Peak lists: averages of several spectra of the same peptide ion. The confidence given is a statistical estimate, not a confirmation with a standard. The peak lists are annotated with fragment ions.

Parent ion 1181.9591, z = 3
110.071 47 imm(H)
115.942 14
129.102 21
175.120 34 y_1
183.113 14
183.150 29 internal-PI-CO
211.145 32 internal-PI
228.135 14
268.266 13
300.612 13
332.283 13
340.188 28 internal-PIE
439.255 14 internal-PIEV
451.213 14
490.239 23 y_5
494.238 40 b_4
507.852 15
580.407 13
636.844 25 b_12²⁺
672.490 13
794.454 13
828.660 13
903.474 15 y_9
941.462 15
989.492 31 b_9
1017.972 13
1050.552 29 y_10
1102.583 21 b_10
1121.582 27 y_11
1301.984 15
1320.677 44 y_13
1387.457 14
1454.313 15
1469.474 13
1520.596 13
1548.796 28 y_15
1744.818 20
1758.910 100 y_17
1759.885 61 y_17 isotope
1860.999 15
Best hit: DQLHPVPAMLLGALN[+0.9840]LTPIEVAQAFQTIASGGNR - 90%
PTMs: deamidation on N15 | Molecular formula: C157H255N43O48S | Calculated monoisotopic mass: 3542.8555 Da | Explained intensity: 67% | Protein match: Penicillin-binding protein 1B (mrcB, P02919) | Residues whose order the peaks leave open: D1-H4, P5-M9, L11-G12, A13-T17, P18-I19, E20-V21, A22-Q23, Q26-A29, S30-N33

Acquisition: The sample originates from Escherichia coli. Ions fragmented via HCD.